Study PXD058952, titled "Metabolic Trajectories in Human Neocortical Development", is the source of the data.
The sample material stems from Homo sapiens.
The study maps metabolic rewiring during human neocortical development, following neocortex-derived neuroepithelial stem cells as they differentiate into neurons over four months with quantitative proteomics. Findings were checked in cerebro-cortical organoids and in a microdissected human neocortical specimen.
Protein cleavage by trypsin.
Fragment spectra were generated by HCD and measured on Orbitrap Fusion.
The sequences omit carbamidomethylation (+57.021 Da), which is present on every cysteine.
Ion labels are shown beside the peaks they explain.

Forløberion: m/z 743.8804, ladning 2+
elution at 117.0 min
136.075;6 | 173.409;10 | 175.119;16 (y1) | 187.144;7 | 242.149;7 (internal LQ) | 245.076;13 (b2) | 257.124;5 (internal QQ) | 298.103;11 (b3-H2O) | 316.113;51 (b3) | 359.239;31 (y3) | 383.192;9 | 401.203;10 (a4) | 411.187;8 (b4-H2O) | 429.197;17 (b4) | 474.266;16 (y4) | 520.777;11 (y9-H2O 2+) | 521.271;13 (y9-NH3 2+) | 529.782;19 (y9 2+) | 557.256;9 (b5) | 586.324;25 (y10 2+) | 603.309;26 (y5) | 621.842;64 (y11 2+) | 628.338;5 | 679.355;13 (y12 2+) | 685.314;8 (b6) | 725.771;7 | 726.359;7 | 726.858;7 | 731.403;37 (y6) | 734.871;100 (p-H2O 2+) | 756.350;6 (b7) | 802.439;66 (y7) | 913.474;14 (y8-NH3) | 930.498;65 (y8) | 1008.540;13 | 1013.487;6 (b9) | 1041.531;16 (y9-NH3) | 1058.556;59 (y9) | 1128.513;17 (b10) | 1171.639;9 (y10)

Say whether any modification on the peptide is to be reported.
No reportable modification.

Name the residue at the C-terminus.
R (arginine).

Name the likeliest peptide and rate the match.
EDALQQAKEDLAR [almost certain, 99%]

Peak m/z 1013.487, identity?
You are looking at b9 at m/z 1013.487, which corresponds to the first 9 residues (EDALQQAKE), charge 1+.

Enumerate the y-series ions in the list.
y1, y3, y4, y5, y6, y7, y8, y9, y10, y11 and y12.

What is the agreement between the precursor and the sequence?
The calculated m/z comes out at 743.8784, for an error of +2.6 ppm.

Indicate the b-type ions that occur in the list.
b2, b3, b4, b5, b6, b7, b9 and b10.